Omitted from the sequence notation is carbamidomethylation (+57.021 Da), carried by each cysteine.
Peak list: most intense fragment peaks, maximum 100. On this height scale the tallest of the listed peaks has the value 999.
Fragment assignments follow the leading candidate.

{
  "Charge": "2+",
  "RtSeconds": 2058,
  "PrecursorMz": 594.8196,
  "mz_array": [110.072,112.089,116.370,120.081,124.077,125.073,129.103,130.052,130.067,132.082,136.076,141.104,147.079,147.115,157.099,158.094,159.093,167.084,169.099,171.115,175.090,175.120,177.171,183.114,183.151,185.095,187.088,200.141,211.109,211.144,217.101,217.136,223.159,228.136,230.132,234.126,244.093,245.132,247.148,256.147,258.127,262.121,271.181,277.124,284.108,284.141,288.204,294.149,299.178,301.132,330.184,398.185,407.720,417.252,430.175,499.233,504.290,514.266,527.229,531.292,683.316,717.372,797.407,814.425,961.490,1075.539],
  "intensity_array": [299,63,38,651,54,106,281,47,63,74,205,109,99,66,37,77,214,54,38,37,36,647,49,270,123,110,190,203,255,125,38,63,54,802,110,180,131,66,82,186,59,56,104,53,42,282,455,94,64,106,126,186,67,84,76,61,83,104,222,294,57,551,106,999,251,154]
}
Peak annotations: y1 = 175.120 | y2 = 288.204 | y3 = 417.252 | y4 = 531.292 | y5 = 717.372 | y6 = 814.425 | y6^2 = 407.720 | y7 = 961.490 | y8 = 1075.539 | b2 = 228.136 | y1-NH3 = 158.094 | y2-NH3 = 271.181 | y4-NH3 = 514.266 | b2-NH3 = 211.109 | a2 = 200.141 | int. FP-CO = 217.136 | int. NF-CO = 234.126 | int. NE = 244.093 | int. FP = 245.132 | int. PW-CO = 256.147 | int. NF = 262.121 | int. PW = 284.141 | int. WN = 301.132 | int. PWN = 398.185 | int. WNE = 430.175 | int. PWNE = 527.229 | imm(R-NH3) = 112.089 | imm(F) = 120.081 | imm(W) = 159.093
Best hit: INFPWNEIR, 99%
Mods: none; Mass error: +13.4 ppm; Share of listed intensity explained: 68%; Bond coverage: 8 of 8; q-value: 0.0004; Residues whose order the peaks leave open: none

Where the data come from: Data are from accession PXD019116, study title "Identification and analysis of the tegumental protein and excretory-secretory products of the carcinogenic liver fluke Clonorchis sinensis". Organisms in this study: Rattus norvegicus and Clonorchis sinensis. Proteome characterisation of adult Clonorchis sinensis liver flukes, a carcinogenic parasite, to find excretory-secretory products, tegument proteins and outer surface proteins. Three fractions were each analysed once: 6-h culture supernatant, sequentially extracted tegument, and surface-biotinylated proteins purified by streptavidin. Recorded for this sample: time: adult stage. Proteolysis was carried out with trypsin. Instrument = LTQ Orbitrap Elite.